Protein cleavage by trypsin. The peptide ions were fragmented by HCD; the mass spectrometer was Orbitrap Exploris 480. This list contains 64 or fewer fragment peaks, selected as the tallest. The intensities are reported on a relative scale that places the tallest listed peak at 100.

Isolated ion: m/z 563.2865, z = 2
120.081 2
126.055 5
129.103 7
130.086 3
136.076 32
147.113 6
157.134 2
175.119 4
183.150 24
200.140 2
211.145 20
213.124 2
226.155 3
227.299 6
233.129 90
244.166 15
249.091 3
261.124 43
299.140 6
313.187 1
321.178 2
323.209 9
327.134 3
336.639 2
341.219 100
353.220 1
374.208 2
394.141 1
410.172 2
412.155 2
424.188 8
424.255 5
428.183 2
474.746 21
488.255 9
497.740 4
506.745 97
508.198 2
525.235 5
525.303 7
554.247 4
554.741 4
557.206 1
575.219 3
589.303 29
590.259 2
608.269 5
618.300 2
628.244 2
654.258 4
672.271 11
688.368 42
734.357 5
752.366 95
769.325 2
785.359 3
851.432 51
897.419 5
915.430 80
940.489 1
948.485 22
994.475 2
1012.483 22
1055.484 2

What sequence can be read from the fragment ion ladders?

The precursor ion (m/z 563.2865, charge 2+) has a neutral mass of 1124.558 Da.

Beginning at water plus a proton (19.018), read the y ions from the C-terminus:
y1 147.113: +128.095 = K
y2 244.166: +97.053 = P
y3 341.219: +97.053 = P
y4 488.255: +147.036 = M(+15.99)
y5 589.303: +101.048 = T
y6 752.366: +163.063 = Y
y7 915.430: +163.064 = Y
y8 1012.483: +97.053 = P
From the last y ion to the whole peptide (MH+): 113.08 = L/I

Start at 1.007 (a proton) and follow the b series from the N-terminus:
b2 211.145: +210.138 = a gap consistent with L/I + P
b3 374.208: +163.063 = Y
b? 785.359: +411.151 = an unassigned stretch
MH+ - H2O - last b ion: 322.20 = an unassigned stretch

Matched to IPYYTM(+15.99)PPK, 1124.558 Da calc. These steps cannot tell L from I.

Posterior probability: 0.99
What each peak is: 129.103 = y1-H2O, 130.086 = y1-NH3, 136.076 = immonium Y, 147.113 = y1, 183.150 = a2, 211.145 = b2, 226.155 = y2-H2O, 233.129 = internal PY-CO, 244.166 = y2, 249.091 = internal TM(+15.99), 261.124 = internal PY, 299.140 = internal YY-CO, 323.209 = y3-H2O, 327.134 = internal YY, 341.219 = y3, 374.208 = b3, 394.141 = internal YTM(+15.99)-H2O, 410.172 = internal YYT-H2O, 412.155 = internal YTM(+15.99), 424.188 = internal PYY, 424.255 = y4-CH4SO, 428.183 = internal YYT, 474.746 = y8-CH4SO(2+), 488.255 = y4, 497.740 = y8-H2O(2+), 506.745 = y8(2+), 525.235 = internal PYYT, 525.303 = y5-CH4SO, 575.219 = internal YYTM(+15.99), 589.303 = y5, 672.271 = internal PYYTM(+15.99), 688.368 = y6-CH4SO, 734.357 = y6-H2O, 752.366 = y6, 769.325 = internal PYYTM(+15.99)P, 785.359 = b6, 851.432 = y7-CH4SO, 897.419 = y7-H2O, 915.430 = y7, 948.485 = y8-CH4SO, 994.475 = y8-H2O, 1012.483 = y8